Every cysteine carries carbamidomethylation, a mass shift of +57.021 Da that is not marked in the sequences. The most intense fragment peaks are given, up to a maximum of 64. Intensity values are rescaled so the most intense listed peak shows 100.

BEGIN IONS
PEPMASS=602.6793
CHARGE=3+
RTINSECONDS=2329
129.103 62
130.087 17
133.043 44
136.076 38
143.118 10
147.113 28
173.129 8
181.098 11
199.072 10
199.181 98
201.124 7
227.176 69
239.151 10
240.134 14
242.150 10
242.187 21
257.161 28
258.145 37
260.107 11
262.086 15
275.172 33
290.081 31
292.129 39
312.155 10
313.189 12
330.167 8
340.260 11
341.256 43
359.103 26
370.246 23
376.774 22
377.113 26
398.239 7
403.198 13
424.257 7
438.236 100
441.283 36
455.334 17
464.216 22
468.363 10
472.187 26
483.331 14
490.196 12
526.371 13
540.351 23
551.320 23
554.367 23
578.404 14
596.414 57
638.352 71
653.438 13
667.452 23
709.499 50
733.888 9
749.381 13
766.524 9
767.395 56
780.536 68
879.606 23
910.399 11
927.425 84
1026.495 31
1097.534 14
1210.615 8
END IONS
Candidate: LLIKQIAVCESIYQK (99%)
Monoisotopic mass: 1805.0121 Da
Order taken from the database: K4-Q5
Peak annotations: 129.103 is y1-H2O; 130.087 is y1-NH3; 133.043 is imm. C(cam); 136.076 is imm. Y; 147.113 is y1; 173.129 is SI-CO internal; 199.181 is a2; 201.124 is SI internal; 227.176 is b2; 242.150 is QI internal; 242.187 is IK internal; 257.161 is y2-H2O; 258.145 is y2-NH3; 260.107 is VC internal; 262.086 is CE-CO internal; 275.172 is y2; 290.081 is CE internal; 292.129 is YQ internal; 312.155 is ESI-H2O internal; 313.189 is QIA internal; 330.167 is ESI internal; 340.260 is b3; 359.103 is CES-H2O internal; 370.246 is IKQ internal; 377.113 is CES internal; 438.236 is y3; 441.283 is KQIA internal; 464.216 is y7^2+; 483.331 is LIKQ internal; 490.196 is CESI internal; 551.320 is y4; 578.404 is b5-H2O; 596.414 is b5; 638.352 is y5; 709.499 is b6; 733.888 is y12^2+; 749.381 is y6-H2O; 767.395 is y6; 780.536 is b7; 879.606 is b8; 910.399 is y7-NH3; 927.425 is y7; 1026.495 is y8; 1097.534 is y9; 1210.615 is y10

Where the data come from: The sample: run type: standard. The spectra were recorded with HCD fragmentation. Origin: chemical peptide synthesis.